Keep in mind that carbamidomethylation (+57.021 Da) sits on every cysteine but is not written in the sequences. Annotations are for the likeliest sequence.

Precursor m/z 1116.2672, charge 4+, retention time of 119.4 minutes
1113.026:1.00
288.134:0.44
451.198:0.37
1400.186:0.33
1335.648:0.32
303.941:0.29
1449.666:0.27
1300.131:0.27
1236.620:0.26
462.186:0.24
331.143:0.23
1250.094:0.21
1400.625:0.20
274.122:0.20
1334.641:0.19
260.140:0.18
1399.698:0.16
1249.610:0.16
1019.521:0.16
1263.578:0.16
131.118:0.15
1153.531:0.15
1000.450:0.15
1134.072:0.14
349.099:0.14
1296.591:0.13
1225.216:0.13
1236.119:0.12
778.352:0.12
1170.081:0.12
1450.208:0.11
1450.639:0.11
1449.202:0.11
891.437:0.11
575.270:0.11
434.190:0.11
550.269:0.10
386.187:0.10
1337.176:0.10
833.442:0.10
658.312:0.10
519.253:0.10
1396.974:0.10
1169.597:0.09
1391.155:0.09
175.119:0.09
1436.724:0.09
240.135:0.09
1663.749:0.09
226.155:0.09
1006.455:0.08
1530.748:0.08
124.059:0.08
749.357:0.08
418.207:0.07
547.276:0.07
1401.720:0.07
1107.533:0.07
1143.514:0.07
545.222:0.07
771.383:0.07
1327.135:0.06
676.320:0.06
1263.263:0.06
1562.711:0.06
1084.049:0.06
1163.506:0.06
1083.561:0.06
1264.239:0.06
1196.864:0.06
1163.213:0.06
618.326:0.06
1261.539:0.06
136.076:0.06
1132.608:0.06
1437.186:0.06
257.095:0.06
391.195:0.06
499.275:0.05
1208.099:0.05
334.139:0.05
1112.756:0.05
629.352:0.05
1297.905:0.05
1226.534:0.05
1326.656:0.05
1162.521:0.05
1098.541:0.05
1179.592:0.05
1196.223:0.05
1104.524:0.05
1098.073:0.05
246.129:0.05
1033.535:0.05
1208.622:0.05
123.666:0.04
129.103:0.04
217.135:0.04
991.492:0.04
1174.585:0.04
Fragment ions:
* 1113.03 = y19++
* 462.19 = b4
* 331.14 = b3
* 274.12 = b2
* 1153.53 = y10
* 1000.45 = y17++
* 349.10 = internal CGM
* 1296.59 = y34+++
* 1225.22 = y32+++
* 778.35 = y7
* 891.44 = y8
* 575.27 = b5
* 434.19 = a4
* 658.31 = b6-H2O
* 519.25 = y5
* 1396.97 = y37+++
* 175.12 = y1
* 1006.46 = y9
* 418.21 = y4
* 547.28 = a5
* 1143.51 = y29+++
* 771.38 = b7-H2O
* 676.32 = b6
* 618.33 = y6
* 1162.52 = y30+++
* 1196.22 = y31+++
* 1104.52 = y19-NH3++
* 246.13 = a2
Possible peptides:
* LCGMLTLSTGPFSACHEFLDPKPFLDDCVFDLCVTGGER: 0.99
Precursor mass error: +3.3 ppm | Matched intensity: 33% | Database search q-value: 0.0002 | Source protein: Mucin-2 (Fcgbp, E9Q9C6) | Organism: Mus musculus | Neutral mass: 4461.040 Da | Order not fixed by the main ion series: L1-C2, P11-D20, P21-K22, P23-V29, G36-E38

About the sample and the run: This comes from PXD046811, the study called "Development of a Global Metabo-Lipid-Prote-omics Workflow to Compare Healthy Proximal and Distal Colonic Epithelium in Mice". Sample origin: Mus musculus. Experimental condition: genotype: wild type; health: healthy. The sample was digested using trypsin. Instrument = Q Exactive HF-X; fragmentation = HCD.